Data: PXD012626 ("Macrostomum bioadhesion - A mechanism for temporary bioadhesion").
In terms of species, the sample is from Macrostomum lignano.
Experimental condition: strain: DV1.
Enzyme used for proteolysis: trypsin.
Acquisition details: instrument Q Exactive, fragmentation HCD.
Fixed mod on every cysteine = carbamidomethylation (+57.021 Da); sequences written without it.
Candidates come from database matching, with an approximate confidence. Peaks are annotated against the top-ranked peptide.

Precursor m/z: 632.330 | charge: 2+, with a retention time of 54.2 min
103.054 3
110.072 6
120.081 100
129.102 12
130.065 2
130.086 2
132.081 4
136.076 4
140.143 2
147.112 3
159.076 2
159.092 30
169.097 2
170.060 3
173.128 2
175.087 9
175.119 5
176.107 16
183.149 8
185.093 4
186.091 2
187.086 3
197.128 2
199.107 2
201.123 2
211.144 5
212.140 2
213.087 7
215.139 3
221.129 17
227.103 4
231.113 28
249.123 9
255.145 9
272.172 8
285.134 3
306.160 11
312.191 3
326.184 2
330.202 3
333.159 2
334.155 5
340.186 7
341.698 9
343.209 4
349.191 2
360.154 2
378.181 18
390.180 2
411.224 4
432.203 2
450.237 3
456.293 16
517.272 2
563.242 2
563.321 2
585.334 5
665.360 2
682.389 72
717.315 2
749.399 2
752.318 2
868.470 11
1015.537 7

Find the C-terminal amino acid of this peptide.
Arginine [R].

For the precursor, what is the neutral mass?
It is 1262.645 Da, since (m/z − 1.00728) × 2 gives that value.

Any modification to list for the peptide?
Negative.

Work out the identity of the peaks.
175.119 y1 | 272.172 y2 | 343.209 y3 | 456.293 y4 | 585.334 y5 | 682.389 y6 | 341.698 y6²⁺ | 868.470 y7 | 1015.537 y8 | 249.123 b2 | 255.145 y2-NH3 | 326.184 y3-NH3 | 665.360 y6-NH3 | 231.113 b2-H2O | 378.181 b3-H2O | 221.129 a2 | 169.097 AP internal | 199.107 PE-CO internal | 227.103 PE internal | 306.160 FW-CO internal | 334.155 FW internal | 340.186 PEL internal | 411.224 PELA internal | 120.081 imm. F | 159.092 imm. W

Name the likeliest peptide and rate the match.
FTFWPELAPR (prob. 99%)
Looks chimeric with: GVPDFWLTAMK, 2+, precursor 632.82. Ions: 147.112 y1 | 349.191 y3 | 450.237 y4 | 563.321 y5 | 749.399 y6